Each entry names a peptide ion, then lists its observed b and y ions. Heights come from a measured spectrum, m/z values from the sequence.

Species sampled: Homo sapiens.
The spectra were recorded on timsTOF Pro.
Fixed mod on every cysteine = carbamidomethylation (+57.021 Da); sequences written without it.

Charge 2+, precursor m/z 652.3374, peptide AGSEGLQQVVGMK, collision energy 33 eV
• 1175.609 — 16 "y11+"
• 1088.577 — 34 "y10+"
• 1026.521 — 40 "b11+"
• 959.534 — 57 "y9+"
• 902.513 — 22 "y8+"
• 870.432 — 48 "b9+"
• 789.429 — 51 "y7+"
• 661.370 — 50 "y6+"
• 533.312 — 28 "y5+"
• 434.243 — 100 "y4+"
• 335.175 — 80 "y3+"

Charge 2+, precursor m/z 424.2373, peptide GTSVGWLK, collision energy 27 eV
• 689.398 — 44 "y6+"
• 602.366 — 53 "y5+"
• 588.278 — 41 "b6+"
• 503.298 — 63 "y4+"
• 446.276 — 70 "y3+"
• 402.198 — 100 "b5+"

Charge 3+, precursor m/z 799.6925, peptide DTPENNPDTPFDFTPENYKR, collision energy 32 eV
• 1343.539 — 25 "b12+"
• 1169.559 — 61 "y9+"
• 1090.998 — 50 "y18++"
• 1054.532 — 20 "y8+"
• 1042.471 — 31 "y17++"
• 977.950 — 33 "y16++"
• 920.929 — 100 "y15++"
• 907.463 — 29 "y7+"
• 863.907 — 31 "y14++"
• 806.416 — 38 "y6+"
• 768.316 — 45 "b7+"
• 757.867 — 57 "y12++"
• 709.363 — 38 "y5+"
• 707.344 — 43 "y11++"
• 671.263 — 31 "b6+"
• 466.277 — 39 "y3+"
• 454.235 — 42 "y7++"
• 403.711 — 54 "y6++"

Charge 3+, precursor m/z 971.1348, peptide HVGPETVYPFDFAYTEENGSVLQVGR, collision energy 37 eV
• 1460.684 — 23 "b13+"
• 1451.713 — 38 "y13+"
• 1288.649 — 66 "y12+"
• 1120.992 — 48 "b20++"
• 1058.559 — 46 "y10+"
• 966.460 — 37 "y17++"
• 929.516 — 40 "y9+"
• 883.431 — 42 "b8+"
• 862.901 — 34 "b15++"
• 815.473 — 63 "y8+"
• 761.878 — 55 "y14++"
• 758.452 — 100 "y7+"
• 730.846 — 70 "b13++"
• 671.420 — 34 "y6+"
• 644.828 — 53 "y12++"
• 621.793 — 46 "b11++"
• 621.299 — 37 "b6+"
• 594.304 — 89 "y11++"
• 572.352 — 26 "y5+"
• 490.745 — 49 "b9++"
• 459.267 — 45 "y4+"
• 331.209 — 48 "y3+"

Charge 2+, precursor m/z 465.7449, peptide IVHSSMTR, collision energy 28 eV
• 817.398 — 25 "y7+"
• 718.330 — 94 "y6+"
• 655.323 — 31 "b6+"
• 581.271 — 100 "y5+"
• 494.239 — 51 "y4+"
• 350.219 — 71 "b3+"

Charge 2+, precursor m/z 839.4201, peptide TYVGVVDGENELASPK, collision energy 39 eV
• 1434.675 — 11 "b14+"
• 1413.722 — 8 "y14+"
• 1347.643 — 10 "b13+"
• 1314.654 — 58 "y13+"
• 1276.606 — 6 "b12+"
• 1257.632 — 12 "y12+"
• 1163.521 — 9 "b11+"
• 1158.564 — 100 "y11+"
• 1059.495 — 64 "y10+"
• 1034.479 — 5 "b10+"
• 944.468 — 55 "y9+"
• 920.436 — 11 "b9+"
• 887.447 — 12 "y8+"
• 791.393 — 13 "b8+"
• 758.404 — 23 "y7+"
• 734.372 — 11 "b7+"
• 644.361 — 12 "y6+"
• 619.345 — 31 "b6+"
• 520.277 — 47 "b5+"
• 515.319 — 17 "y5+"
• 421.208 — 53 "b4+"
• 402.235 — 28 "y4+"
• 364.187 — 16 "b3+"
• 331.198 — 19 "y3+"
• 265.118 — 33 "b2+"
• 244.166 — 9 "y2+"

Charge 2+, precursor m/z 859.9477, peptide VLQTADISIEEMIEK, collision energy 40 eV
• 1378.677 — 74 "y12+"
• 1330.656 — 50 "b12+"
• 1277.629 — 56 "y11+"
• 1206.592 — 42 "y10+"
• 1091.565 — 38 "y9+"
• 978.481 — 100 "y8+"
• 891.449 — 38 "y7+"
• 778.365 — 81 "y6+"
• 741.414 — 48 "b7+"
• 649.323 — 87 "y5+"
• 628.330 — 99 "b6+"
• 520.280 — 77 "y4+"
• 513.303 — 68 "b5+"
• 442.266 — 63 "b4+"
• 389.239 — 58 "y3+"
• 341.218 — 90 "b3+"